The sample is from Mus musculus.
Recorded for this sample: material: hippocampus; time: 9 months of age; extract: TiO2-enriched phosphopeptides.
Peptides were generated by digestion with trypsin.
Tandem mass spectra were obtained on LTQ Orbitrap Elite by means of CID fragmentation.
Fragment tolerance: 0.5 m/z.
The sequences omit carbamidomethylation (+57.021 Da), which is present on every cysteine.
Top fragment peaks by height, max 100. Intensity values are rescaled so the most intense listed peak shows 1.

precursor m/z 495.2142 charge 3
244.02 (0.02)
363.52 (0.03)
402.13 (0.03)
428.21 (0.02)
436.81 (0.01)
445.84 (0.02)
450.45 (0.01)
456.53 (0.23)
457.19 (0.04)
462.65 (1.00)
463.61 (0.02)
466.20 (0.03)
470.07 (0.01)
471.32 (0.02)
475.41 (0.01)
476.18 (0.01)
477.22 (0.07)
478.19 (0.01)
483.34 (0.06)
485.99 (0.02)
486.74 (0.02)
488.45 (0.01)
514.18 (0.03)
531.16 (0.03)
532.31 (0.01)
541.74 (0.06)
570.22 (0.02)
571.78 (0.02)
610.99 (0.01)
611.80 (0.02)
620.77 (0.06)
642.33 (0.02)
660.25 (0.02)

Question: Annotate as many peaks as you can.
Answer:
- 244.02: y_2 +PK
- 402.13: y_4 +GT
- 531.16: y_5 +E
- 457.19: b_5
- 541.74: b_10²⁺
- 642.33: y_6-H2O
- 363.52: b_8-H3PO4²⁺
- 428.21: b_9-H3PO4²⁺
- 462.65: prec-H3PO4³⁺
- 532.31: y_5+i

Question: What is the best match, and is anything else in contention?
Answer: {"KAEGAGT(+79.97)EEEGTPK": "99%"}

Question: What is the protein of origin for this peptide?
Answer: Brain acid soluble protein 1 (Basp1, Q91XV3), residues 25 to 38.

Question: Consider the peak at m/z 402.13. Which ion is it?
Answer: m/z 402.13 corresponds to y_4, i.e. the last 4 residues (GTPK), charge 1+.

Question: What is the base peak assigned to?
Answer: The identity of the m/z 462.65 peak is prec-H3PO4³⁺: the whole peptide after loss of phosphoric acid.

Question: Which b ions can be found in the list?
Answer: b5 and b10.